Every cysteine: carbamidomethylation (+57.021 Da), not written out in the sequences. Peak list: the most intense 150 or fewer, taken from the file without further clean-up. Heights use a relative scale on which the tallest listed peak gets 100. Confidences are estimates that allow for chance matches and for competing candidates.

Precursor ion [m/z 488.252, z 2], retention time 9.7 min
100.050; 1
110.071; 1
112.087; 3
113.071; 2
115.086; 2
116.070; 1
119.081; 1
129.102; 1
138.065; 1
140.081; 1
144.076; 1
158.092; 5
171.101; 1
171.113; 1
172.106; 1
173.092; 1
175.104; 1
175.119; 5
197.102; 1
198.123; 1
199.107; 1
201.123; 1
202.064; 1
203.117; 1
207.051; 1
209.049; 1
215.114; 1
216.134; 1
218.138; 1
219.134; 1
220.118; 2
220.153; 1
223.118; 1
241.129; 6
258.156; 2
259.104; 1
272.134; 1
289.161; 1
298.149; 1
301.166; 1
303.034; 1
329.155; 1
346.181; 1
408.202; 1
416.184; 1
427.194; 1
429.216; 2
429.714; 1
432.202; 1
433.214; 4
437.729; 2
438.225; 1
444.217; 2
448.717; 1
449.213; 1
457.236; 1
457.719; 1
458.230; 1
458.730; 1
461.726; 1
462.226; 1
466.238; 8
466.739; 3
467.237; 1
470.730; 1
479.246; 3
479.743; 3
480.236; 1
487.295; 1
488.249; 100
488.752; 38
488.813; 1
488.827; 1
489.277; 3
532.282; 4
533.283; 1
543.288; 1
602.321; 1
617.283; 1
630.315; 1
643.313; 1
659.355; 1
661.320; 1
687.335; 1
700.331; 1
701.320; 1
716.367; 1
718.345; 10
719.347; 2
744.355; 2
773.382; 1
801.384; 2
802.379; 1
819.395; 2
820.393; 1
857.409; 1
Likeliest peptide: TRGEVSGGGR
Estimated probability: 0.99
Other contenders: none in contention
Mods: none
Chemical formula: C37H66N16O15
Theoretical neutral mass: 974.4894 Da
Cleavages seen: 9 of 9
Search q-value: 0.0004
Assigned peaks: 112.087 = Imm-R-NH3, 158.092 = y1-NH3, 175.119 = y1, 215.114 = y2-NH3, 241.129 = b2-NH3, 258.156 = b2, 259.104 = internal SGGG, 272.134 = y3-NH3, 289.161 = y3, 298.149 = b3-NH3, 329.155 = y4-NH3, 346.181 = y4, 416.184 = y5-NH3, 427.194 = b4-NH3, 429.216 = y9-NH3++, 429.714 = y9-NH3++ 13C, 433.214 = y5, 437.729 = y9++, 444.217 = b4, 479.246 = precursor-H2O++, 479.743 = precursor-H2O++ 13C, 488.249 = precursor++, 488.752 = precursor++ 13C, 532.282 = y6, 533.283 = y6 13C, 543.288 = b5, 602.321 = a6, 630.315 = b6, 643.313 = y7-H2O, 661.320 = y7, 687.335 = b7, 700.331 = y8-H2O, 701.320 = y8-NH3, 716.367 = a8, 718.345 = y8, 719.347 = y8 13C, 744.355 = b8, 773.382 = a9, 801.384 = b9, 857.409 = y9-NH3

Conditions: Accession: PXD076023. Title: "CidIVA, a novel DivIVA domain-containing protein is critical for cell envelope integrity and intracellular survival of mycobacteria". Sample details: organism: Mycobacterium smegmatis; material: cell lysate immunoprecipitate; treatment: anti-FLAG pull-down; time: 12 h growth. Protease for the digest: trypsin. Spectra were acquired by HCD fragmentation; the instrument was orbitrap.